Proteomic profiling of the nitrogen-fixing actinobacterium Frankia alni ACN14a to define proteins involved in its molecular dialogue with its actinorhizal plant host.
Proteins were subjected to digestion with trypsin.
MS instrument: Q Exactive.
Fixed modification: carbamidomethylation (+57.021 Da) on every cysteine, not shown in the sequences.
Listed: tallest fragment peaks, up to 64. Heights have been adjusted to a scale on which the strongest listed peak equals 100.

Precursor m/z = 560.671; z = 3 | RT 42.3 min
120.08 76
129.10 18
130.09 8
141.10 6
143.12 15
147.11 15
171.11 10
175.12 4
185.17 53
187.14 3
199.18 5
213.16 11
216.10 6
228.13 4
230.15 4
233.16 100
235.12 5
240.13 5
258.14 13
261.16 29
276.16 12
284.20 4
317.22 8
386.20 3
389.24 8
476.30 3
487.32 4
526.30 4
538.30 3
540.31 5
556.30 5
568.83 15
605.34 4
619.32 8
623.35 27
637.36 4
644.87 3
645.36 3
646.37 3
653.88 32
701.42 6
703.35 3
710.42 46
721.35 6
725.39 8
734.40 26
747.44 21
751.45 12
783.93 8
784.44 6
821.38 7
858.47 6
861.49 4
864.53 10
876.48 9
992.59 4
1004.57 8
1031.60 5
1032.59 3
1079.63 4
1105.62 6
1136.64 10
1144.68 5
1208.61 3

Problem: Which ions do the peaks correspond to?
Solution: y1+ +K at 147.11, y2+ +E at 276.16, y3+ +I at 389.24, y4+ +H at 526.30, y5+ +P at 623.35, y6+ +K at 751.45, y7+ +I at 864.53, y8+ +Q at 992.59, y9+ +S at 1079.63, y9++ at 540.31, y10+ +G at 1136.64, y10++ at 568.83, y12++ +GL at 653.88, y13++ +L at 710.42, b2+ +FI at 261.16, y1-H2O+ at 129.10, y1-NH3+ at 130.09, y2-H2O+ at 258.14, y5-H2O+ at 605.34, y12-H2O++ at 644.87, y12-NH3++ at 645.36, y13-H2O++ at 701.42, a2+ at 233.16, LG-CO internal at 143.12, LG internal at 171.11, SQ internal at 216.10, GLG internal at 228.13, PH internal at 235.12, ILG internal at 284.20, LGSQ internal at 386.20, IKPH internal at 476.30, imm. F at 120.08

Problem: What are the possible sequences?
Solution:
1. FILGLGSQIKPHIEK | 90%
Probably mixed in: LVGGTFTKEPYGIGIK (3+), giving b2+ at 213.16, y3+ at 317.22, y5+ at 487.32, y7+ at 747.44, y8+ at 876.48, y9+ at 1004.57, y10+ at 1105.62